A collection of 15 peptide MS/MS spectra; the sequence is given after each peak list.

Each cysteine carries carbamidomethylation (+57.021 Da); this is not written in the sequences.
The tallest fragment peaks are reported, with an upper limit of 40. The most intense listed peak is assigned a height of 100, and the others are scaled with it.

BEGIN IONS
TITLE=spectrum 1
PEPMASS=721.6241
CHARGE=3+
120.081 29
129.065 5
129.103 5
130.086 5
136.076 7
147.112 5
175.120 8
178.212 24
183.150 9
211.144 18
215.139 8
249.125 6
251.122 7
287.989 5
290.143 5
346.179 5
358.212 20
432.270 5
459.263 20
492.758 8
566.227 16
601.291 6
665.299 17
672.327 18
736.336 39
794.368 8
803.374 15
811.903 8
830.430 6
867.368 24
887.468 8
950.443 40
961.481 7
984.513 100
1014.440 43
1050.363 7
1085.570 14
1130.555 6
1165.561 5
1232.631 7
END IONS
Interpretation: ECTGEQCGAGVFMAVM(+15.99)EDR
Confidence in the match: 90%
Next best: none found
Precursor mass error: -1.5 ppm
Matched intensity: 42%
Bond coverage: 8 of 18
Observed mass: 2161.850 Da
Matched peaks: 120.08 [imm. F]; 175.12 [y(1)]; 290.14 [y(2)]; 566.23 [y(4)]; 601.29 [y(5)-CH4SO]; 665.30 [y(5)]; 736.34 [y(6)]; 803.37 [y(7)-CH4SO]; 867.37 [y(7)]; 950.44 [y(8)-CH4SO]; 1014.44 [y(8)]; 1050.36 [b(10)]

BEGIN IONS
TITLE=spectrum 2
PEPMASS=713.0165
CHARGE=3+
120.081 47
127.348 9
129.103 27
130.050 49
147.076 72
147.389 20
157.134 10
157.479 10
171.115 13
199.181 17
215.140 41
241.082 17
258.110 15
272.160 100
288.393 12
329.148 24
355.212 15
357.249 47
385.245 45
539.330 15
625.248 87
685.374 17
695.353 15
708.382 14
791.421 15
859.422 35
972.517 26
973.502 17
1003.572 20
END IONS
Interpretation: HCAGQAPTQTLLMEMLHAK
Confidence in the match: 90%
Next best: none found
Precursor mass error: -0.1 ppm
Matched intensity: 24%
Bond coverage: 5 of 18
Observed mass: 2136.028 Da
Matched peaks: 129.10 [y(1)-H2O]; 355.21 [y(3)]; 625.25 [b(6)]; 708.38 [y(12)^2]; 859.42 [y(7)]; 972.52 [y(8)]

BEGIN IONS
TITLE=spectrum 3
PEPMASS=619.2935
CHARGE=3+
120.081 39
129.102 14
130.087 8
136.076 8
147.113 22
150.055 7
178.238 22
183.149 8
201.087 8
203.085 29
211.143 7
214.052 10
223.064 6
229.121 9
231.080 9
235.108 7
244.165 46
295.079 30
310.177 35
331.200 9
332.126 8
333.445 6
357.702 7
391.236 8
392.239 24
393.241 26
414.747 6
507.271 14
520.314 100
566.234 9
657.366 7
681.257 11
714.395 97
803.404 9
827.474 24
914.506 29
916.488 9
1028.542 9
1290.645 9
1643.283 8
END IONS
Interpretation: M(+15.99)M(+15.99)TGIDFNSIGHPIYK
Confidence in the match: 99%
Next best: none found
Precursor mass error: -3.1 ppm
Matched intensity: 65%
Bond coverage: 11 of 15
Observed mass: 1854.859 Da
Matched peaks: 120.08 [imm. F]; 129.10 [y(1)-H2O]; 130.09 [y(1)-NH3]; 136.08 [imm. Y]; 147.11 [y(1)]; 183.15 [int PI-CO]; 211.14 [int PI]; 231.08 [b(2)-CH4SO]; 295.08 [b(2)]; 310.18 [y(2)]; 332.13 [b(3)-CH4SO]; 357.70 [y(6)^2]; 520.31 [y(4)]; 566.23 [b(5)]; 657.37 [y(5)]; 681.26 [b(6)]; 714.40 [y(6)]; 827.47 [y(7)]; 914.51 [y(8)]; 1028.54 [y(9)]; 1290.65 [y(11)]

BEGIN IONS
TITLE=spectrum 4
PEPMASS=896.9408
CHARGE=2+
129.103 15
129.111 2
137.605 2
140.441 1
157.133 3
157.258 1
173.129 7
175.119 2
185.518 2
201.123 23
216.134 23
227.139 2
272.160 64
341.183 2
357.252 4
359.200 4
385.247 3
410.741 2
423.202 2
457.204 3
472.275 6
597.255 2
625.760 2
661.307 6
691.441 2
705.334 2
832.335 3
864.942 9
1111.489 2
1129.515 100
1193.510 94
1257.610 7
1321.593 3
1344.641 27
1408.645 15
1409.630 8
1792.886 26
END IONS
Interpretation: SLAISKPTVNDEDM(+15.99)TR
Confidence in the match: 90%
Next best: none found
Precursor mass error: -0.1 ppm
Matched intensity: 82%
Bond coverage: 7 of 15
Observed mass: 1791.867 Da
Matched peaks: 173.13 [a(2)]; 175.12 [y(1)]; 201.12 [b(2)]; 216.13 [int SK]; 272.16 [b(3)]; 357.25 [a(4)]; 385.25 [b(4)]; 423.20 [y(3)]; 472.28 [b(5)]; 597.26 [y(10)^2]; 661.31 [y(11)^2]; 864.94 [precursor-CH4SO^2]; 1129.52 [y(10)-CH4SO]; 1193.51 [y(10)]; 1257.61 [y(11)-CH4SO]; 1344.64 [y(12)-CH4SO]; 1408.65 [y(12)]

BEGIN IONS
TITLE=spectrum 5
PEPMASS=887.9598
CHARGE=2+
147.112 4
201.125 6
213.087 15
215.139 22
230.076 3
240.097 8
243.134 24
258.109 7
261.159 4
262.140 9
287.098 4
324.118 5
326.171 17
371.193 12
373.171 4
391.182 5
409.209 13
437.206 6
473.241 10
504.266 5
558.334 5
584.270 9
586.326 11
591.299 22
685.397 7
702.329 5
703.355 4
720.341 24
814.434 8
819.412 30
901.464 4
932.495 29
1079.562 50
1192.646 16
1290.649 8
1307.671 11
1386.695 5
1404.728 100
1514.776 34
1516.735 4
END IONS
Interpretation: IEQPDIFLVESLEDK
Confidence in the match: 99%
Next best: none found
Precursor mass error: +0.8 ppm
Matched intensity: 88%
Bond coverage: 13 of 14
Observed mass: 1773.905 Da
Matched peaks: 147.11 [y(1)]; 201.13 [int SL]; 213.09 [int PD]; 215.14 [a(2)]; 240.10 [int EQ-H2O]; 243.13 [b(2)]; 258.11 [int EQ]; 261.16 [int IF]; 262.14 [y(2)]; 326.17 [int PDI]; 371.19 [b(3)]; 373.17 [y(3)-H2O]; 391.18 [y(3)]; 473.24 [int PDIF]; 504.27 [y(4)]; 586.33 [int PDIFL]; 591.30 [y(5)]; 685.40 [int PDIFLV]; 702.33 [y(6)-H2O]; 720.34 [y(6)]; 819.41 [y(7)]; 932.50 [y(8)]; 1079.56 [y(9)]; 1192.65 [y(10)]; 1290.65 [y(11)-NH3]; 1307.67 [y(11)]; 1404.73 [y(12)]; 1514.78 [y(13)-H2O]

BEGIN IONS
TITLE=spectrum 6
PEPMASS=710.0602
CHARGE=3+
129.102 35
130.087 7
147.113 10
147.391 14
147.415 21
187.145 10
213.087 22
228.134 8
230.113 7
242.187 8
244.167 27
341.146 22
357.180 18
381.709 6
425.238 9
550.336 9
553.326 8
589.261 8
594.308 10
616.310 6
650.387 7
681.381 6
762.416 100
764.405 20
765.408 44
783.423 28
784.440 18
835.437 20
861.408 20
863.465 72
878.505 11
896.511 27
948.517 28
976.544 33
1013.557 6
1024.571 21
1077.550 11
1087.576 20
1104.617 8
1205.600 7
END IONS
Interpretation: ETLKPVDLQQLTPDQFKK
Confidence in the match: 90%
Next best: none found
Precursor mass error: +0.6 ppm
Matched intensity: 68%
Bond coverage: 8 of 17
Observed mass: 2127.159 Da
Matched peaks: 129.10 [y(1)-H2O]; 130.09 [y(1)-NH3]; 147.11 [y(1)]; 213.09 [b(2)-H2O]; 242.19 [int LK]; 341.15 [int PDQ]; 357.18 [int DLQ]; 381.71 [y(6)^2]; 425.24 [int PVDL]; 550.34 [y(4)]; 616.31 [int PDQFK]; 650.39 [b(6)-H2O]; 762.42 [y(6)]; 765.41 [b(7)-H2O]; 783.42 [b(7)]; 863.47 [y(7)]; 878.51 [b(8)-H2O]; 896.51 [b(8)]; 976.54 [y(8)]; 1024.57 [b(9)]; 1087.58 [y(9)-NH3]; 1104.62 [y(9)]

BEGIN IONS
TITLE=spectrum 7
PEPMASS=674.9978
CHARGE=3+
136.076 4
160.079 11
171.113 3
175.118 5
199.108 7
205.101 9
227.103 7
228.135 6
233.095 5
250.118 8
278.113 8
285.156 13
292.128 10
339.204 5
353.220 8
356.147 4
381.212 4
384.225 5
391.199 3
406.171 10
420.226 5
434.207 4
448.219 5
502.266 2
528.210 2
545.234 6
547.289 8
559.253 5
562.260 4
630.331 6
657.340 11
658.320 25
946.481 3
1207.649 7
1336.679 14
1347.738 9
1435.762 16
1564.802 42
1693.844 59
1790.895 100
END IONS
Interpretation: MTPEEVEAYRTELEGIR
Confidence in the match: 99%
Next best: none found
Precursor mass error: -0.6 ppm
Matched intensity: 61%
Bond coverage: 8 of 16
Observed mass: 2021.972 Da
Matched peaks: 136.08 [imm. Y]; 171.11 [int GI]; 175.12 [y(1)]; 199.11 [int TP]; 205.10 [a(2)]; 227.10 [int PE]; 233.10 [b(2)]; 356.15 [int PEE]; 946.48 [y(16)^2]; 1207.65 [y(10)]; 1336.68 [y(11)]; 1435.76 [y(12)]; 1564.80 [y(13)]; 1693.84 [y(14)]; 1790.90 [y(15)]

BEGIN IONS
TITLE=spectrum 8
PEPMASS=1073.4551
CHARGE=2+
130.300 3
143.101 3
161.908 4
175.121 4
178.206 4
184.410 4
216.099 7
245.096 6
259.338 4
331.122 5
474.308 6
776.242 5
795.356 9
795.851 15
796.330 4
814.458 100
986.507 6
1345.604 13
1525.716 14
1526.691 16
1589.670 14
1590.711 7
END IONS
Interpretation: SQDPEPM(+15.99)DEDGDPGWTVVR
Confidence in the match: 90%
Next best: none found
Precursor mass error: -0.0 ppm
Matched intensity: 73%
Bond coverage: 8 of 18
Observed mass: 2144.896 Da
Matched peaks: 175.12 [y(1)]; 216.10 [b(2)]; 245.10 [int PM(+15.99)]; 331.12 [b(3)]; 474.31 [y(4)]; 795.36 [y(14)^2]; 795.85 [y(14)^2 isotope]; 814.46 [y(7)]; 986.51 [y(9)]; 1345.60 [y(12)]; 1589.67 [y(14)]

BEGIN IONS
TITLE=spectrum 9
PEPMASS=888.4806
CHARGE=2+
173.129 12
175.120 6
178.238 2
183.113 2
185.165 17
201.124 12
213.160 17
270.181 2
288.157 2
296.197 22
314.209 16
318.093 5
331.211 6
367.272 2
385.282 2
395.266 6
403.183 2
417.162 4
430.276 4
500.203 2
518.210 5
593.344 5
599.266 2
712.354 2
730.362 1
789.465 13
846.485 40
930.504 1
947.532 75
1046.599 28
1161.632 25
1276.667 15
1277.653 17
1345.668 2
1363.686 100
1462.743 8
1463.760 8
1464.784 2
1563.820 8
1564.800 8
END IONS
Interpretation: LVTVSDDVTGPVYVGVR
Confidence in the match: 99%
Next best: none found
Precursor mass error: +0.1 ppm
Matched intensity: 90%
Bond coverage: 13 of 16
Observed mass: 1774.947 Da
Matched peaks: 173.13 [int VT-CO]; 175.12 [y(1)]; 183.11 [int VT-H2O]; 185.17 [a(2)]; 201.12 [int VT]; 213.16 [b(2)]; 288.16 [int TVS]; 296.20 [b(3)-H2O]; 314.21 [b(3)]; 318.09 [int SDD]; 331.21 [y(3)]; 395.27 [b(4)-H2O]; 403.18 [int TVSD]; 417.16 [int VSDD]; 430.28 [y(4)]; 593.34 [y(5)]; 712.35 [b(7)-H2O]; 730.36 [b(7)]; 789.47 [y(7)]; 846.49 [y(8)]; 930.50 [y(9)-NH3]; 947.53 [y(9)]; 1046.60 [y(10)]; 1161.63 [y(11)]; 1276.67 [y(12)]; 1345.67 [y(13)-H2O]; 1363.69 [y(13)]; 1462.74 [y(14)]; 1563.82 [y(15)]

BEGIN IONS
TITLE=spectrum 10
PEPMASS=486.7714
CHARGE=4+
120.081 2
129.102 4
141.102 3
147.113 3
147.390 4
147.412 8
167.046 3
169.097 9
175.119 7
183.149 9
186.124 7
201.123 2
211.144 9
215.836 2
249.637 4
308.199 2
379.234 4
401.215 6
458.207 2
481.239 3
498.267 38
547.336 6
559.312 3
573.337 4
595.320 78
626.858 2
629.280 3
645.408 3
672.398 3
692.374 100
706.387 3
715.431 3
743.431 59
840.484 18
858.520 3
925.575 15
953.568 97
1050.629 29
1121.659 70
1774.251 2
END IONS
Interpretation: APRPHLAPLPAMPPPPER
Confidence in the match: 99%
Next best: none found
Precursor mass error: +0.1 ppm
Matched intensity: 90%
Bond coverage: 13 of 17
Observed mass: 1943.056 Da
Matched peaks: 141.10 [a(2)]; 169.10 [b(2)]; 175.12 [y(1)]; 183.15 [int PL-CO]; 211.14 [int PL]; 249.64 [y(4)^2]; 308.20 [int PLP]; 379.23 [int APLP]; 401.22 [y(3)]; 481.24 [y(4)-NH3]; 498.27 [y(4)]; 559.31 [b(5)]; 595.32 [y(5)]; 626.86 [b(12)^2]; 672.40 [b(6)]; 692.37 [y(6)]; 743.43 [b(7)]; 840.48 [b(8)]; 925.58 [a(9)]; 953.57 [b(9)]; 1050.63 [b(10)]; 1121.66 [b(11)]

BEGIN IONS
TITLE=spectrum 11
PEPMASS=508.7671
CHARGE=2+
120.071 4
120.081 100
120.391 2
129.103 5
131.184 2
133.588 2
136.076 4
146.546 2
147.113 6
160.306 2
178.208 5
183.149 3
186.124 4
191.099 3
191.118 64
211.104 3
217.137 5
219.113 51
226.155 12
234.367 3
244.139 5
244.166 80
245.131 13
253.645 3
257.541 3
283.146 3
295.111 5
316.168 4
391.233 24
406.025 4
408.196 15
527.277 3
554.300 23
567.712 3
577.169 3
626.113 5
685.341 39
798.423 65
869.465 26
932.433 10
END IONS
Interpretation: FALMYFPK
Confidence in the match: 99%
Next best: none found
Precursor mass error: -0.5 ppm
Matched intensity: 87%
Bond coverage: 7 of 7
Observed mass: 1015.520 Da
Matched peaks: 120.08 [imm. F]; 129.10 [y(1)-H2O]; 136.08 [imm. Y]; 147.11 [y(1)]; 191.12 [a(2)]; 217.14 [int LM-CO]; 219.11 [b(2)]; 226.16 [y(2)-H2O]; 244.17 [y(2)]; 245.13 [int LM]; 295.11 [int MY]; 316.17 [int ALM]; 391.23 [y(3)]; 408.20 [int LMY]; 554.30 [y(4)]; 685.34 [y(5)]; 798.42 [y(6)]; 869.47 [y(7)]

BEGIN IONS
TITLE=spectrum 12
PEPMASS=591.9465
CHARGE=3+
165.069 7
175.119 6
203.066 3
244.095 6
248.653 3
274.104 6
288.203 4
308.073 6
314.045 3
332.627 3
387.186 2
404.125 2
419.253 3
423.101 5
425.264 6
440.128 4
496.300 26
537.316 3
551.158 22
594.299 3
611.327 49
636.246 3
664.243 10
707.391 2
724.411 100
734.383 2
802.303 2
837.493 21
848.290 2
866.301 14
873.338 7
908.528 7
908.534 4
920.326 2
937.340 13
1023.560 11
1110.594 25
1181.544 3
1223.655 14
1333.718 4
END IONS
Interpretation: M(+15.99)CDQISDAILDAHLR
Confidence in the match: 99%
Next best: none found
Precursor mass error: -0.5 ppm
Matched intensity: 89%
Bond coverage: 13 of 14
Observed mass: 1772.818 Da
Matched peaks: 175.12 [y(1)]; 203.07 [int SD]; 244.10 [int DQ]; 248.65 [y(4)^2]; 274.10 [int SDA]; 288.20 [y(2)]; 308.07 [b(2)]; 387.19 [int ISDA]; 404.13 [int CDQ]; 419.25 [y(7)^2]; 423.10 [b(3)]; 425.26 [y(3)]; 496.30 [y(4)]; 551.16 [b(4)]; 594.30 [y(5)-NH3]; 611.33 [y(5)]; 636.25 [a(5)]; 664.24 [b(5)]; 707.39 [y(6)-NH3]; 724.41 [y(6)]; 802.30 [b(7)-CH4SO]; 837.49 [y(7)]; 848.29 [b(7)-H2O]; 866.30 [b(7)]; 873.34 [b(8)-CH4SO]; 908.53 [y(8)]; 937.34 [b(8)]; 1023.56 [y(9)]; 1110.59 [y(10)]; 1333.72 [y(12)-H2O]

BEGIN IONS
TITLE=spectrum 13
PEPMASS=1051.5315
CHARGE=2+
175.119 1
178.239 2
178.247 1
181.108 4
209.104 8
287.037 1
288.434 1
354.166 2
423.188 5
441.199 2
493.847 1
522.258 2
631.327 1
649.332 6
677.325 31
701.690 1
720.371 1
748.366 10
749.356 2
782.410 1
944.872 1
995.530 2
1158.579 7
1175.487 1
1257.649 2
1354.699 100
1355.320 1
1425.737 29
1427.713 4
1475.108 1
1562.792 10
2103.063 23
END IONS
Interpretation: (-17.03)-QLESVHAPVYTTNLEYVR
Confidence in the match: 99%
Next best: none found
Precursor mass error: +0.2 ppm
Matched intensity: 83%
Bond coverage: 8 of 17
Observed mass: 2101.048 Da
Matched peaks: 175.12 [y(1)]; 181.11 [int HA-CO]; 209.10 [int HA]; 354.17 [b(3)]; 423.19 [b(4)-H2O]; 441.20 [b(4)]; 522.26 [b(5)-H2O]; 649.33 [a(6)]; 677.33 [b(6)]; 720.37 [a(7)]; 748.37 [b(7)]; 1158.58 [y(9)]; 1257.65 [y(10)]; 1354.70 [y(11)]; 1425.74 [y(12)]; 1562.79 [y(13)]

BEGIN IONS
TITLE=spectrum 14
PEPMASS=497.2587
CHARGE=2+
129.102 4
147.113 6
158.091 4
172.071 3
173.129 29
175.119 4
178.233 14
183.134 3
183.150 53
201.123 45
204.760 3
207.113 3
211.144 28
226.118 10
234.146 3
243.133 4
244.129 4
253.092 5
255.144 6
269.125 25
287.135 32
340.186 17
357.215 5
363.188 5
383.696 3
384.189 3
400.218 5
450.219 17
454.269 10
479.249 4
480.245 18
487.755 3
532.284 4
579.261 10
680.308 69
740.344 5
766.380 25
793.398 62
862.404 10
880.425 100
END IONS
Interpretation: ISITESSEK
Confidence in the match: 99%
Next best: none found
Precursor mass error: +0.2 ppm
Matched intensity: 52%
Bond coverage: 7 of 8
Observed mass: 992.503 Da
Matched peaks: 129.10 [y(1)-H2O]; 147.11 [y(1)]; 173.13 [a(2)]; 201.12 [b(2)]; 363.19 [y(3)]; 450.22 [y(4)]; 579.26 [y(5)]; 680.31 [y(6)]; 793.40 [y(7)]; 880.43 [y(8)]

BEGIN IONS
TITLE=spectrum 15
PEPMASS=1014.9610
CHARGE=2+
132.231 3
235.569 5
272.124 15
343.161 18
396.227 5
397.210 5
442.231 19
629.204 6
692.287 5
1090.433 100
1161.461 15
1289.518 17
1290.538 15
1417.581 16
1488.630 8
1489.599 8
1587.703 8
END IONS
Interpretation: EAAAVVAGAGAAPGEDDDEWK
Confidence in the match: 90%
Next best: none found
Precursor mass error: +0.1 ppm
Matched intensity: 85%
Bond coverage: 9 of 20
Observed mass: 2027.907 Da
Matched peaks: 272.12 [b(3)]; 343.16 [b(4)]; 442.23 [b(5)]; 629.20 [int PGEDDD]; 692.29 [y(5)]; 1090.43 [y(9)]; 1161.46 [y(10)]; 1289.52 [y(12)]; 1417.58 [y(14)]; 1488.63 [y(15)]; 1587.70 [y(16)]

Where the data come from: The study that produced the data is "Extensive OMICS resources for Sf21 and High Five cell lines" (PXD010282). Organisms in this study: Spodoptera frugiperda and Trichoplusia ni. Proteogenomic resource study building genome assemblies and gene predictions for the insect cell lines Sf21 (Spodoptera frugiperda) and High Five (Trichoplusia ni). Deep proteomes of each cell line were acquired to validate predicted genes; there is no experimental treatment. The proteins were cleaved with trypsin. Charge deconvolution was applied to those fragments whose charge was readable.